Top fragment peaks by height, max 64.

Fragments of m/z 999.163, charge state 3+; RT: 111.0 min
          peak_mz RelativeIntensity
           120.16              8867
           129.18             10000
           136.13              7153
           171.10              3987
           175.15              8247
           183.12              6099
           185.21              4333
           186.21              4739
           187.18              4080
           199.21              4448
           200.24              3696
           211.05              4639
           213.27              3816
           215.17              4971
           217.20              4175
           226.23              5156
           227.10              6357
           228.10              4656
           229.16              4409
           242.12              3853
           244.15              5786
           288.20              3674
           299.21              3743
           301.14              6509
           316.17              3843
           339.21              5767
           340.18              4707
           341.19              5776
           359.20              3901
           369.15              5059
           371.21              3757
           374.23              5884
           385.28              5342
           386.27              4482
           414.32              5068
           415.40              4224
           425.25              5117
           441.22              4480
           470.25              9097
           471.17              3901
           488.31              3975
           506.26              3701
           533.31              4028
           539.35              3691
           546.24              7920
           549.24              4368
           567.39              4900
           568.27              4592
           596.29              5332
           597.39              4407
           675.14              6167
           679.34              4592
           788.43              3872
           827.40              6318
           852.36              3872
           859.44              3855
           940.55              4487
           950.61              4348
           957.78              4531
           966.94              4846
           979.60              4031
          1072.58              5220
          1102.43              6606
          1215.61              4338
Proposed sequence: GKDLYQFWGDIITDKLNEALEAQGDR, near certain
PTMs: none; Calculated monoisotopic mass: 2994.4723 Da; Backbone bonds with an ion: 13 of 25; Precursor neutral mass: 2994.467 Da; Order not shown by the fragments: G1-K2, Y5-F7, G9-D14, N17-E18, A22-D25
What each peak is: y1+ = 175.15; y5+ = 546.24; y6+ = 675.14; y7+ = 788.43; y8+ = 859.44; y10+ = 1102.43; y11+ = 1215.61; y18++ = 979.60; y19++ = 1072.58; b2+ = 186.21; b3+ = 301.14; b4+ = 414.32; b7+ = 852.36; b14++ = 827.40; Imm-F = 120.16; Imm-Y = 136.13

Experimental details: Species of origin: Salmonella phage SPN3US. The sample: material: cells; medium: M9CA medium with glucose. Protease for the digest: trypsin. The measurements were made on Orbitrap Fusion Lumos. Fragment masses are of low resolution, good to about 0.5 m/z.